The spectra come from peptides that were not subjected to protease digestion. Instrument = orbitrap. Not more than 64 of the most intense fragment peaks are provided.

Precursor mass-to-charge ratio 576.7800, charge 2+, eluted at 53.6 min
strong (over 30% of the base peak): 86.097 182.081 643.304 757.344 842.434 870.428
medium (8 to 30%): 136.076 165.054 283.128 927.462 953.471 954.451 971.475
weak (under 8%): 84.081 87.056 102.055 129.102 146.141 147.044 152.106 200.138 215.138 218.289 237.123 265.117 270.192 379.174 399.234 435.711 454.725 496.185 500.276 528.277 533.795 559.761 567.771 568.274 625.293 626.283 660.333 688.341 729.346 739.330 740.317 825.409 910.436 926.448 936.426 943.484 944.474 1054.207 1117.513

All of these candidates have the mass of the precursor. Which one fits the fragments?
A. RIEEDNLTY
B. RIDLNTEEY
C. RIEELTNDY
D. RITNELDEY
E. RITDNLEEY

Option A: RIEEDNLTY. Matched ions (b and y): 10 for A, 4 for B, 6 for C, 4 for D and 4 for E.

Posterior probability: 99%
Peaks accounted for: [(757.344, "b6"), (842.434, "a7"), (870.428, "b7"), (86.097, "L/I immonium"), (182.081, "y1"), (643.304, "b5"), (971.475, "b8"), (283.128, "y2"), (954.451, "b8-NH3"), (136.076, "Y immonium"), (953.471, "b8-H2O"), (943.484, "a8"), (399.234, "b3"), (528.277, "b4"), (740.317, "b6-NH3"), (87.056, "N immonium"), (270.192, "b2"), (265.117, "y2-H2O"), (215.138, "int. LT"), (567.771, "p-H2O++"), (729.346, "a6"), (379.174, "b6++"), (739.330, "b6-H2O"), (102.055, "E immonium")]